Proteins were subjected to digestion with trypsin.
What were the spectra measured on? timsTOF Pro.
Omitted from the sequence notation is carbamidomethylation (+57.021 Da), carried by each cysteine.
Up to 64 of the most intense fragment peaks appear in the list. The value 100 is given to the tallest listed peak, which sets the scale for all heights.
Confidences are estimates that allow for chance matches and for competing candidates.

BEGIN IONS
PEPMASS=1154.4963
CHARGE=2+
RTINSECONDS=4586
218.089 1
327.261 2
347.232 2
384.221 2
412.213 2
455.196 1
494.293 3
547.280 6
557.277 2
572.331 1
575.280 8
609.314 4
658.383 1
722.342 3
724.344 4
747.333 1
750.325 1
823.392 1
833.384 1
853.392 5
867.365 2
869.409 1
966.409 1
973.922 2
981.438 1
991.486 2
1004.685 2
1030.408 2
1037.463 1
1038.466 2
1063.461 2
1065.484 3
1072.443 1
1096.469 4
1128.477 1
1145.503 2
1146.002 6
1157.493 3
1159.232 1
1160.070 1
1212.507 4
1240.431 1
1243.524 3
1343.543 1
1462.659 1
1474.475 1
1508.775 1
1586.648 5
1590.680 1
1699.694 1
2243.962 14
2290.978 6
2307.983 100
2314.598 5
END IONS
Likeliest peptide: SPNIYFEDVM[Oxidation]DQEDDFISK 99%
Molecular formula: C101H146N22O38S
Theoretical neutral mass: 2306.9889 Da
Precursor error: -4.7 ppm
Backbone bonds with an ion: 12 of 18
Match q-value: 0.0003
Peak assignments:
precursor	2307.983
b5	575.280
precursor-NH3++	1146.002
a5	547.280
y7	853.392
y13	1586.648
y6	724.344
b10	1212.507
y9	1096.469
y5	609.314
y4	494.293
b6	722.342
y10	1243.524
b9	1065.484
y14++	867.365
b4	412.213
a4	384.221
b5-H2O	557.277
y3	347.232
precursor-H2O++	1145.503
b7-H2O	833.384
y8	981.438
b14	1699.694
b8	966.409